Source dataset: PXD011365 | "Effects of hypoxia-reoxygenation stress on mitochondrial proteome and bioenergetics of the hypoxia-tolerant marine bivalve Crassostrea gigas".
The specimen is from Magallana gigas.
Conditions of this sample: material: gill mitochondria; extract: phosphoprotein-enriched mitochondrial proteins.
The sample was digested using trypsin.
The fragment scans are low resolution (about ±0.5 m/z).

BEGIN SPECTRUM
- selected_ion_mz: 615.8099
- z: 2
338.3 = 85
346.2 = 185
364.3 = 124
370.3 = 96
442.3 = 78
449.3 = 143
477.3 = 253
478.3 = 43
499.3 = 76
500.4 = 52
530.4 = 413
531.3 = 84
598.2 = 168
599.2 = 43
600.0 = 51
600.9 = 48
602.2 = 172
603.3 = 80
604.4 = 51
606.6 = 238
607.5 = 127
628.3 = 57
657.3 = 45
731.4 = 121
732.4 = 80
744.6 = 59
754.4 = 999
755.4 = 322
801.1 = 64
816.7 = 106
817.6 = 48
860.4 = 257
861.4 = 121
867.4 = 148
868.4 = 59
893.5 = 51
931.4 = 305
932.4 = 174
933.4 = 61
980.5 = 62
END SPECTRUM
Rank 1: YSILPGFDYR (confident, 99%)
Mods: none | Chemical formula: C59H83N13O16 | Monoisotopic mass: 1229.6081 Da | Precursor error: -2.3 ppm | Matched intensity: 44% | Bonds covered: 5 of 9 | Order not fixed by the main ion series: Y1-S2, G6-D8, Y9-R10
Fragment matches: {"y2": 338.3, "b3-18": 346.2, "b3": 364.3, "a4": 449.3, "b4": 477.3, "b4 isotope": 478.3, "y5": 657.3, "y6": 754.4, "y6 isotope": 755.4, "y7": 867.4, "y7 isotope": 868.4, "b8": 893.5, "y8": 980.5}